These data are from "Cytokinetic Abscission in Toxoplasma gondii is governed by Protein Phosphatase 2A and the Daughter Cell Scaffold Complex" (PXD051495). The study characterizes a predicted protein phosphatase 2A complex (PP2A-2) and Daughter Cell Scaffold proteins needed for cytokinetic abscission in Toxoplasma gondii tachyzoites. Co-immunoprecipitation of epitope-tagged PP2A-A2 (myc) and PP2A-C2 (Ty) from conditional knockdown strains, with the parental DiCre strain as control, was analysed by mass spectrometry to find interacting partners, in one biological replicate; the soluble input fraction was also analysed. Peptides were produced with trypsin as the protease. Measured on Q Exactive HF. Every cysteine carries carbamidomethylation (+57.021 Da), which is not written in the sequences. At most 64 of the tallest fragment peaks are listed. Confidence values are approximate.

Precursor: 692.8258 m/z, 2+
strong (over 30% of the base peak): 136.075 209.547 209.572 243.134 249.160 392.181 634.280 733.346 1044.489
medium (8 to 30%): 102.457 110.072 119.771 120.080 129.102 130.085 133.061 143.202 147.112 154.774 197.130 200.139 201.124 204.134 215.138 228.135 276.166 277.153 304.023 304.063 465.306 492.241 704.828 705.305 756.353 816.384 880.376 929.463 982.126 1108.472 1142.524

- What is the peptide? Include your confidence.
  YLDLM(ox)VNDETR
Certainty: 0.99
Also possible: none

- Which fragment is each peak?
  [(276.166, "y2"), (634.280, "y5"), (733.346, "y6"), (880.376, "y7"), (277.153, "b2"), (392.181, "b3"), (816.384, "y7-CH4SO"), (929.463, "y8-CH4SO"), (1044.489, "y9-CH4SO"), (249.160, "a2"), (136.075, "imm(Y)")]

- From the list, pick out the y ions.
  y2, y5, y6 and y7.

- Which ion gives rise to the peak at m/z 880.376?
  For m/z 880.376, the assignment is y7: the last 7 residues (MVNDETR), charge 1+.